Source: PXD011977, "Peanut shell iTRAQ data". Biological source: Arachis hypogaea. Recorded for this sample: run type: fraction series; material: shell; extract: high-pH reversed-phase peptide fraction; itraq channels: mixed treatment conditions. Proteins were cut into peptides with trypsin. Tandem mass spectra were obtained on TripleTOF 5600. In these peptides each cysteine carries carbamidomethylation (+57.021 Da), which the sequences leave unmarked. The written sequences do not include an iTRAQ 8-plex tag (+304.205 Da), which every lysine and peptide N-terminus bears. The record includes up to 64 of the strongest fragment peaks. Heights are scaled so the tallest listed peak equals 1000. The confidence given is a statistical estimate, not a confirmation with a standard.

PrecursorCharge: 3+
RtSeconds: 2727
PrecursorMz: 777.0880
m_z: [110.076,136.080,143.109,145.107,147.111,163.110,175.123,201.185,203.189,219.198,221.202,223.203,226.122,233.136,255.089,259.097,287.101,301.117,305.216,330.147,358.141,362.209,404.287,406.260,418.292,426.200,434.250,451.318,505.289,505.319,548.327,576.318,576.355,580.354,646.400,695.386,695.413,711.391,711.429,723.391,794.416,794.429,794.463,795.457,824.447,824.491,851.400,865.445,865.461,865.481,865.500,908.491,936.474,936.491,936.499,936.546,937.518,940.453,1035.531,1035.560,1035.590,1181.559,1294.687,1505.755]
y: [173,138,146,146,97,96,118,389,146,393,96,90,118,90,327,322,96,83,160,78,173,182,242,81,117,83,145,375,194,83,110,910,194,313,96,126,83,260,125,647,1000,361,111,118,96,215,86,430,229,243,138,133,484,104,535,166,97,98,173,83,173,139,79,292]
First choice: EAAFAAAVLGDNALMEK (prob. 0.99)
Modifications: only the fixed ones
Molecular formula: C89[13C]14H169N25[15N]2O31S
Precursor mass error: -8.0 ppm
Intensity explained: 37%
Backbone bonds with an ion: 12 of 16
Precursor neutral mass: 2328.242 Da
Assigned peaks:
576.318	b3
723.391	b4
936.499	b7
451.318	y1
794.429	b5
580.354	y2
1505.755	b13
711.391	y3
865.481	b6
824.491	y4
505.289	b2
1035.590	b8
434.250	b1
548.327	a3
406.260	a1
1294.687	y9